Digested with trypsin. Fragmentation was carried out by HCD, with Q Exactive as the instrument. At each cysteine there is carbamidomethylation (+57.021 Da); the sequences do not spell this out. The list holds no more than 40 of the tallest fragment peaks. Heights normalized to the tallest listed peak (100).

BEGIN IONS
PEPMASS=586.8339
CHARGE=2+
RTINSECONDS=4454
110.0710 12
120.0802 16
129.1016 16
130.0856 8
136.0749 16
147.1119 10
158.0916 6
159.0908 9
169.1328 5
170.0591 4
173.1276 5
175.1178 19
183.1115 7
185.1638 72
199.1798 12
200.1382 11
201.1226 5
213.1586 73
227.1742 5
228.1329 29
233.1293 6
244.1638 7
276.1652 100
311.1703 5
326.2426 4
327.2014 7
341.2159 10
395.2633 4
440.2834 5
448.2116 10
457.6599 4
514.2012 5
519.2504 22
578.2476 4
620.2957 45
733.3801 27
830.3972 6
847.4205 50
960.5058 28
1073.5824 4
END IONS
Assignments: y1 = 175.1178, y2 = 276.1652, y4 = 448.2116, y5 = 519.2504, y6 = 620.2957, y7 = 733.3801, y8 = 847.4205, y9 = 960.5058, y10 = 1073.5824, b2 = 213.1586, b3 = 326.2426, b4 = 440.2834, y1-NH3 = 158.0916, y8-NH3 = 830.3972, a2 = 185.1638, internal-LI-CO = 199.1798, internal-IN-CO = 200.1382, internal-LI = 227.1742, internal-IN = 228.1329, internal-LIN = 341.2159
Best hit: VLINLTAGDTR
ID confidence: firm, 99%
Modifications: none
Bonds covered: 9 of 10
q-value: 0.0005
Measured neutral mass: 1171.653 Da
Order not fixed by the main ion series: G8-D9